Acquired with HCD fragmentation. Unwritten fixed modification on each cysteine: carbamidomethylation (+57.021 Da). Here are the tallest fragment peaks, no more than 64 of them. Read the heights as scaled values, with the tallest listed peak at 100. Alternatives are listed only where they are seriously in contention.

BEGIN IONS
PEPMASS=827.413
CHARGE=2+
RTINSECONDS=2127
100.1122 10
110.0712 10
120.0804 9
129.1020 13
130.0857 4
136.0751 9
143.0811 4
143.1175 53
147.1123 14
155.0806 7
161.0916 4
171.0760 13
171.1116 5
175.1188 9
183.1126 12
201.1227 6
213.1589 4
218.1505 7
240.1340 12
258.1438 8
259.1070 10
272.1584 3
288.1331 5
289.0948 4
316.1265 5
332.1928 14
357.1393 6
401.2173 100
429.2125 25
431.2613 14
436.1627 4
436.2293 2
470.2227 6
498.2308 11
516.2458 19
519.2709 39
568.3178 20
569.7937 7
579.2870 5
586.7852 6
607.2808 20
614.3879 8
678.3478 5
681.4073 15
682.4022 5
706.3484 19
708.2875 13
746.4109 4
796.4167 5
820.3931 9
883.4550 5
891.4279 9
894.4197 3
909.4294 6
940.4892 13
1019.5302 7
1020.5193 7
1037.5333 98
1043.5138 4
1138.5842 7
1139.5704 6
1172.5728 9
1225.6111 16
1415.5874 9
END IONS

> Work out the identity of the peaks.
147.1123 [y1], 218.1505 [y2], 332.1928 [y3], 431.2613 [y4], 568.3178 [y5], 681.4073 [y6], 796.4167 [y7], 883.4550 [y8], 940.4892 [y9], 1037.5333 [y10], 519.2709 [y10 2+], 1138.5842 [y11], 569.7937 [y11 2+], 1225.6111 [y12], 259.1070 [b2], 316.1265 [b3], 429.2125 [b4], 516.2458 [b5], 129.1020 [y1-H2O], 130.0857 [y1-NH3], 201.1227 [y2-NH3], 1019.5302 [y10-H2O], 1020.5193 [y10-NH3], 498.2308 [b5-H2O], 288.1331 [a3], 401.2173 [a4], 143.1175 [int GI-CO], 155.0806 [int PG], 171.1116 [int GI], 240.1340 [int GIS-H2O], 258.1438 [int GIS], 357.1393 [int PGSD], 470.2227 [int PGSDL], 607.2808 [int PGSDLH], 110.0712 [Imm-H], 120.0804 [Imm-F]

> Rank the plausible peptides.
[-17.0265]-QFGISTPGSDLHVNAK, firm

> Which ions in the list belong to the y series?
y1, y2, y3, y4, y5, y6, y7, y8, y9, y10, y11 and y12.